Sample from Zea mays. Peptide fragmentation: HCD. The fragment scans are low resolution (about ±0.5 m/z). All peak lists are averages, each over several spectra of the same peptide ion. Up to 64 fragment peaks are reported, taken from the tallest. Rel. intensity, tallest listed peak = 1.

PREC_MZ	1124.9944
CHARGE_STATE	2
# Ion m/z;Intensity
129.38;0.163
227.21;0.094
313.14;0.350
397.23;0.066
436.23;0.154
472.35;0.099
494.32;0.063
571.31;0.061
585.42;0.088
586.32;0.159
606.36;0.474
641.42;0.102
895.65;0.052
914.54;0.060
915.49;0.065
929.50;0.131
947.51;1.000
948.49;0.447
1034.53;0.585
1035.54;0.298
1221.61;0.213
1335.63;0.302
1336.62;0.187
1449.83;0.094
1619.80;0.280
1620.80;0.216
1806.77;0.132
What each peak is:
| m/z | ion |
|---|---|
| 436.23 | y3 |
| 606.36 | y5 |
| 947.51 | y8 |
| 1034.53 | y9 |
| 1335.63 | y11 |
| 1619.80 | y14 |
| 914.54 | b9 |
| 929.50 | y8-H2O |
| 313.14 | b4-H2O |
| 948.49 | y8 13C |
| 1035.54 | y9 13C |
| 1336.62 | y11 13C |
| 1620.80 | y14 13C |
Top candidate: GGDTIWGNLDWSPEDGIEC(cam)K
Reliability: good
Intensity explained: 76%